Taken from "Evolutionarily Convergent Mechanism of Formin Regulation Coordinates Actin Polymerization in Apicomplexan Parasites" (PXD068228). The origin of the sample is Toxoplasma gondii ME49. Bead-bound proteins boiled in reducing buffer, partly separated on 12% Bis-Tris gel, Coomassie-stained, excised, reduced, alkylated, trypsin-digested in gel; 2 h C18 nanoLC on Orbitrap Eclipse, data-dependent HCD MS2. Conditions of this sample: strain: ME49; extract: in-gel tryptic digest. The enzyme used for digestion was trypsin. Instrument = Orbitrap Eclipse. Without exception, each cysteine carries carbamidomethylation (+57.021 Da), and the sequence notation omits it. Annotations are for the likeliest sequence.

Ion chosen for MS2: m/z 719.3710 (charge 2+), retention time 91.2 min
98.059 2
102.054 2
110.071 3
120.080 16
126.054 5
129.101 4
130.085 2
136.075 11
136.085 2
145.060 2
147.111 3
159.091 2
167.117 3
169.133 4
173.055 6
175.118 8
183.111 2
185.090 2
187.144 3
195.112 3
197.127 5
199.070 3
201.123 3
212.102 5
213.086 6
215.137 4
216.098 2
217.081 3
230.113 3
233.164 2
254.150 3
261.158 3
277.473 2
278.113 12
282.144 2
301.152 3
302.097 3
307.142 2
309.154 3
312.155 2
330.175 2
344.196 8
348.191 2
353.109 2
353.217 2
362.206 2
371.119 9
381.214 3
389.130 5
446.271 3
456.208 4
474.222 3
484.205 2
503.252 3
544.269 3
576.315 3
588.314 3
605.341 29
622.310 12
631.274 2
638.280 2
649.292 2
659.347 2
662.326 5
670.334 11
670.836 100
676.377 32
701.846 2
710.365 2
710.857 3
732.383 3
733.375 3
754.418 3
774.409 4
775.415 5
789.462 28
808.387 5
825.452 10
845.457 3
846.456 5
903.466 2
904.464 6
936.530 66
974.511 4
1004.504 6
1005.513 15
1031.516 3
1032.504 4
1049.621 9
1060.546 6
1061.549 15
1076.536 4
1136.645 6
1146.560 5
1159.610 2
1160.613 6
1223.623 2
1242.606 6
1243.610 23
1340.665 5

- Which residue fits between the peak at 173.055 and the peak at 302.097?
  The spacing of 129.042 matches glutamate (E), whose residue mass is 129.043.

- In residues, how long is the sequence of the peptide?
  13 residues in total.

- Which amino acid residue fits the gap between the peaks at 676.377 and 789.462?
  The gap is 113.085, which matches leucine or isoleucine (L/I), residue mass 113.084.

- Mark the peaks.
  175.118  y1+
605.341  y5+
676.377  y6+
789.462  y7+
936.530  y8+
1049.621  y9+
1136.645  y10+
173.055  b2+
302.097  b3+
389.130  b4+
588.314  y5-NH3+
659.347  y6-NH3+
330.175  y6-NH3++
371.119  b4-H2O+
484.205  b5-H2O+
631.274  b6-H2O+
145.060  a2+
710.365  prec-H2O++
710.857  prec-NH3++
348.191  int. SIF
102.054  E immonium
120.080  F immonium

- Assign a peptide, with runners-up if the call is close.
  GDESIFLAPSVFR
Confidence: 99%

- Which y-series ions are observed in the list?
  y1, y5, y6, y7, y8, y9 and y10.

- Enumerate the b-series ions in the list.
  b2, b3 and b4.

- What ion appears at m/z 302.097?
  At m/z 302.097 the ion is b3+, which denotes the first 3 residues (GDE), charge 1+.